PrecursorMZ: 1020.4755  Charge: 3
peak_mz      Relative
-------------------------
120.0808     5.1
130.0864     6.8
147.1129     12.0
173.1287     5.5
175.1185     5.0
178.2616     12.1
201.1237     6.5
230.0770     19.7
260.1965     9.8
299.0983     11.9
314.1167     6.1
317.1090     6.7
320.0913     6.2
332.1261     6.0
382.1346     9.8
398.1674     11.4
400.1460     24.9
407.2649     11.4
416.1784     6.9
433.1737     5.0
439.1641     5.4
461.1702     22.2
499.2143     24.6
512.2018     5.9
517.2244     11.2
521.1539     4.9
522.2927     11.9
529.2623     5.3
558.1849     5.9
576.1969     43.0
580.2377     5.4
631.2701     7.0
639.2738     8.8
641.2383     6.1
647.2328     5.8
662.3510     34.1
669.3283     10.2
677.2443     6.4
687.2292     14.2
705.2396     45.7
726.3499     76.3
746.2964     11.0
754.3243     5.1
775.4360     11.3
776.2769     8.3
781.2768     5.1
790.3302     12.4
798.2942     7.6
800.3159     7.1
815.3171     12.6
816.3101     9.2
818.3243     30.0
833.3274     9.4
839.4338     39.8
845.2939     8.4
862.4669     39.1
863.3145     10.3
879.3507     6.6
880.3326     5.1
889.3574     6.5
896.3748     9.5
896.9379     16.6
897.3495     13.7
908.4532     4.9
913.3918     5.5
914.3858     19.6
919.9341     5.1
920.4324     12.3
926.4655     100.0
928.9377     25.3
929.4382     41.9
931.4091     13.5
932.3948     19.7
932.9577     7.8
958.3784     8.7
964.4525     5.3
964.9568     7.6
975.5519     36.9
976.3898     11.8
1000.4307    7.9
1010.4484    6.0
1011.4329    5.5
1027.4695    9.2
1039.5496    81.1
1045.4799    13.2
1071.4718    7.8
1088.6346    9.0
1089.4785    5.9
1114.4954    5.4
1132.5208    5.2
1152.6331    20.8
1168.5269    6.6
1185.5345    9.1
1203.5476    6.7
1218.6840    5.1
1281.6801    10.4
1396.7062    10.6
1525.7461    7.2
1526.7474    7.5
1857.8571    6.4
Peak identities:
  120.0808 immonium F
  130.0864 y1-NH3
  147.1129 y1
  173.1287 internal TV-CO
  201.1237 internal TV
  230.0770 b2
  260.1965 y2
  299.0983 b3-H2O
  314.1167 internal PSM(+15.99)-H2O
  317.1090 b3
  320.0913 internal GM(+15.99)D
  332.1261 internal PSM(+15.99)
  400.1460 b4-H2O
  407.2649 y3
  416.1784 internal VNDS
  433.1737 internal LGM(+15.99)D
  461.1702 internal PSM(+15.99)E
  499.2143 b5-H2O
  517.2244 b5
  521.1539 internal M(+15.99)EDE
  522.2927 y4
  576.1969 internal PSM(+15.99)ED
  631.2701 b6
  662.3510 y6-CH4SO
  669.3283 y5
  705.2396 internal PSM(+15.99)EDE
  726.3499 y6
  746.2964 b7
  775.4360 y7-CH4SO
  815.3171 b8-H2O
  833.3274 b8
  839.4338 y7
  862.4669 y8-CH4SO
  896.9379 y16-CH4SO^2
  908.4532 y8-H2O
  914.3858 b9-H2O
  919.9341 y16-H2O^2
  926.4655 y8
  928.9377 y16^2
  929.4382 y16^2 M+1
  932.3948 b9
  964.4525 y17^2
  964.9568 y17^2 M+1
  975.5519 y9-CH4SO
  1027.4695 b10-H2O
  1039.5496 y9
  1045.4799 b10
  1088.6346 y10-CH4SO
  1114.4954 b11-H2O
  1132.5208 b11
  1152.6331 y10
  1185.5345 b12-H2O
  1203.5476 b12
  1281.6801 y11
  1396.7062 y12
  1525.7461 y13
  1526.7474 y13 M+1
Putative peptide: NDSTVNDSVISAPSM(+15.99)EDEILSLGM(+15.99)DFIK [99%]
Calculated mass: 3058.3999 Da; Precursor error: +1.6 ppm; Bonds covered: 23 of 27; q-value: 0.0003; Source protein: Condensin complex subunit 2 (BRN1, P38170); Organism: Saccharomyces cerevisiae; Stretches of unproven order: N1-D2, T4-V5, P13-M15

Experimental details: This one is from Saccharomyces cerevisiae. Sample conditions: material: recombinant full-length Sgo1 with condensin holo-complex; treatment: BS3 crosslinking; extract: gel band, GluC then trypsin digest. Proteolysis was carried out with trypsin. MS used: Orbitrap Fusion Lumos.